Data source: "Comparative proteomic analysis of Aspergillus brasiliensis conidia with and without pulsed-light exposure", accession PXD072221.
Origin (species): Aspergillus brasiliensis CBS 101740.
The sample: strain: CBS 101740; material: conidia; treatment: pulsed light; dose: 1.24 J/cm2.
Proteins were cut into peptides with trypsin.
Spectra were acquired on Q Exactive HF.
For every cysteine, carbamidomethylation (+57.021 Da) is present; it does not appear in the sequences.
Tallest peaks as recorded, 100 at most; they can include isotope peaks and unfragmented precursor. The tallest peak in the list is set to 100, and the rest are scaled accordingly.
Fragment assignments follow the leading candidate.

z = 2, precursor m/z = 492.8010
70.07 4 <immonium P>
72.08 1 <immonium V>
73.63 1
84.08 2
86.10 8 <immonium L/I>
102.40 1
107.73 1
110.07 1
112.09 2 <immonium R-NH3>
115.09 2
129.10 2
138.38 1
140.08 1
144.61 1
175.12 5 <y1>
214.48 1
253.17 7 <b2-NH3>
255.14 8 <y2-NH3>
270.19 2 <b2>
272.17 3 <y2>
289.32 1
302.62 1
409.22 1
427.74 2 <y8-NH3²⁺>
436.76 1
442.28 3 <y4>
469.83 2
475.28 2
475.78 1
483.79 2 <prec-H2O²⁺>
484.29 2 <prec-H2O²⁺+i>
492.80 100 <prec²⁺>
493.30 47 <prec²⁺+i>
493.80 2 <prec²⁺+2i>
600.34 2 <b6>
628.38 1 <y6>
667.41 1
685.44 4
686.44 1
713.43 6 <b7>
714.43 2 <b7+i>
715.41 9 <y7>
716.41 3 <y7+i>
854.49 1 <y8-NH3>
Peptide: LRSSVGLPR 99%
Calculated monoisotopic mass: 983.5876 Da | Share of listed intensity explained: 88% | Cleavages seen: 6 of 8 | Organism: Aspergillus brasiliensis | Order not shown by the fragments: L1-R2, S4-V5